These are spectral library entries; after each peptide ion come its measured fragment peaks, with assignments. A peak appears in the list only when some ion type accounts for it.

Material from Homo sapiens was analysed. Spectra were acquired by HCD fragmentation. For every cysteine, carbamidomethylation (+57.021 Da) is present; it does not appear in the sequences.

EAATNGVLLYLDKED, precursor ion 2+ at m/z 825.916
136.077 / 108 "imm Y"
173.092 / 296 "a(2)"
183.077 / 122 "b(2)-H2O"
201.087 / 380 "b(2)"
244.129 / 361 "a(3)"
245.077 / 130 "y(2)-H2O"
254.115 / 198 "b(3)-H2O"
271.140 / 124 "NGV internal"
272.124 / 254 "b(3)"
273.121 / 69 "TNG internal"
277.155 / 68 "LY internal"
355.161 / 367 "b(4)-H2O"
357.214 / 130 "LDK internal"
373.174 / 249 "b(4)"
390.240 / 61 "LLY internal"
391.183 / 463 "y(3)"
469.207 / 127 "b(5)-H2O"
486.260 / 198 "LDKE internal"
505.265 / 56 "LYLD internal"
506.211 / 710 "y(4)"
520.279 / 132 "YLDK internal"
526.225 / 478 "b(6)-H2O"
527.215 / 254 "b(6)-NH3"
619.295 / 717 "y(5)"
625.294 / 274 "b(7)-H2O"
626.282 / 255 "b(7)-NH3"
738.382 / 145 "b(8)-H2O"
782.357 / 999 "y(6)"
895.441 / 469 "y(7)"
1008.527 / 768 "y(8)"
1164.626 / 269 "y(10)"
1379.706 / 183 "y(12)"
Estimated probability: 0.99

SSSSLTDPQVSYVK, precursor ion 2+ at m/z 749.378
129.103 / 80 "y(1)-H2O"
130.086 / 55 "y(1)-NH3"
136.076 / 83 "imm Y"
147.077 / 84 "a(2)"
147.113 / 141 "y(1)"
157.061 / 77 "b(2)-H2O"
173.129 / 62 "SL-CO internal"
175.072 / 137 "b(2)"
201.124 / 41 "SL internal"
226.119 / 94 "PQ internal"
244.094 / 159 "b(3)-H2O"
246.182 / 63 "y(2)"
251.104 / 20 "SY internal"
270.146 / 128 "SSL-H2O internal"
288.157 / 42 "SSL internal"
325.188 / 60 "PQV internal"
331.126 / 166 "b(4)-H2O"
349.136 / 53 "b(4)"
409.245 / 56 "y(3)"
412.221 / 40 "PQVS internal"
417.202 / 21 "SLTD internal"
434.225 / 64 "a(5)"
440.214 / 39 "DPQV internal"
444.210 / 97 "b(5)-H2O"
462.218 / 38 "b(5)"
496.278 / 242 "y(4)"
575.287 / 23 "PQVSY internal"
595.349 / 75 "y(5)"
609.826 / 20 "y(11)-H2O++"
653.340 / 43 "y(12)-H2O++"
674.356 / 37 "PQVSYV internal"
740.377 / 20 "precursor-H2O++"
820.458 / 999 "y(7)"
935.487 / 306 "y(8)"
1036.535 / 661 "y(9)"
1149.612 / 106 "y(10)"
1236.653 / 84 "y(11)"
1323.683 / 47 "y(12)"
Estimated probability: 0.99

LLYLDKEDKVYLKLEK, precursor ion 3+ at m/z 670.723
129.103 / 237 "y(1)-H2O"
130.086 / 45 "y(1)-NH3"
136.076 / 343 "imm Y"
147.113 / 50 "y(1)"
199.181 / 686 "a(2)"
227.176 / 305 "b(2)"
249.161 / 179 "LY-CO internal"
258.145 / 57 "y(2)-H2O"
276.158 / 39 "y(2)"
277.155 / 41 "LY internal"
389.240 / 78 "y(3)"
517.336 / 139 "y(4)"
595.333 / 143 "y(14)+++"
696.910 / 82 "y(11)++"
697.413 / 82 "y(11)++ isotope"
745.918 / 60 "y(12)-NH3++"
754.423 / 162 "y(12)++"
793.482 / 224 "y(6)"
810.968 / 231 "y(13)++"
811.460 / 152 "b(13)++"
883.496 / 159 "y(14)-H2O++"
892.496 / 999 "y(14)++"
949.050 / 179 "y(15)++"
1118.642 / 55 "y(9)-NH3"
Estimated probability: 0.99

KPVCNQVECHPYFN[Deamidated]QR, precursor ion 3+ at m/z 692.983
101.071 / 101 "imm Q"
110.071 / 626 "imm H"
120.081 / 121 "imm F"
133.042 / 103 "imm C(cam)"
136.075 / 134 "imm Y"
158.092 / 67 "y(1)-NH3"
169.133 / 135 "PV-CO internal"
175.118 / 379 "y(1)"
197.129 / 94 "PV internal"
226.154 / 77 "b(2)"
233.128 / 88 "PY-CO internal"
243.134 / 134 "b(4)++"
261.123 / 66 "PY internal"
286.148 / 79 "y(2)-NH3"
303.176 / 999 "y(2)"
307.213 / 55 "b(3)-H2O"
325.222 / 68 "b(3)"
413.197 / 101 "y(6)++"
523.217 / 93 "PYFN[Deamidated] internal"
565.263 / 90 "y(4)"
728.337 / 107 "y(5)"
825.386 / 632 "y(6)"
876.863 / 64 "y(13)++"
887.879 / 69 "b(14)++"
955.465 / 107 "b(8)"
962.449 / 71 "y(7)"
1115.478 / 85 "b(9)"
1251.524 / 76 "y(9)"
1252.536 / 79 "b(10)"
Estimated probability: 0.99